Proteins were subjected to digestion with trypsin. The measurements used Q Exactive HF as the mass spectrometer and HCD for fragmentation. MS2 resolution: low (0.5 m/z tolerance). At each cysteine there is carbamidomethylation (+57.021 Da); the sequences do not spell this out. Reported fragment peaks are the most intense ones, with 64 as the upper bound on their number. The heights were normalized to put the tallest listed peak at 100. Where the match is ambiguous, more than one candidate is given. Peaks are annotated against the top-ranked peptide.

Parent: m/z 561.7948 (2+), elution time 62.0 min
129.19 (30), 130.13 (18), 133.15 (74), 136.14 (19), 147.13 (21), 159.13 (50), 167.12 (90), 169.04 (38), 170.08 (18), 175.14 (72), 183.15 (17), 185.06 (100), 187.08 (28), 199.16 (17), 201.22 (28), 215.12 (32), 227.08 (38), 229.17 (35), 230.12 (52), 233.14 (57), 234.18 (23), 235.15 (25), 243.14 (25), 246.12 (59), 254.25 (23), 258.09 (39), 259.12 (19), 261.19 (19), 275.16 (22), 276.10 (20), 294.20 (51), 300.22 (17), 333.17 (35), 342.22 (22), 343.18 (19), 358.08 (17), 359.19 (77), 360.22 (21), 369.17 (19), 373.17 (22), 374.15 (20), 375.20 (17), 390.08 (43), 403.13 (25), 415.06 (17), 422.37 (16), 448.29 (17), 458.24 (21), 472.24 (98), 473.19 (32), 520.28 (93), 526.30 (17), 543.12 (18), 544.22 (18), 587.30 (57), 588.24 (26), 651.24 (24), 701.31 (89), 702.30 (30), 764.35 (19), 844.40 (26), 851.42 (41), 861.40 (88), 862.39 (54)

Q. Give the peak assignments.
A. 147.13 = y1 +K | 294.20 = y2 +F | 520.28 = y4 +PE | 651.24 = y5 +M | 764.35 = y6 +L | 851.42 = y7 +S | 159.13 = b2 +GT | 359.19 = b4 +LS | 472.24 = b5 +L | 129.19 = y1-H2O | 254.25 = b3-H2O | 360.22 = b4 isotope | 473.19 = b5 isotope

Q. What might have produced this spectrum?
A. GTLSLMPEFK
Confidence in the match: 99%

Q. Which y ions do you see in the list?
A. y1, y2, y4, y5, y6 and y7.

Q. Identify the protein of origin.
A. Pseudouridylate synthase PUS7L (PUS7L, Q9H0K6), residues 486 to 495.

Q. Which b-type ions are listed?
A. b2, b4 and b5.

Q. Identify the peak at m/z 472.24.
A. m/z 472.24 is identified as b5, representing the first 5 residues (GTLSL), charge 1+.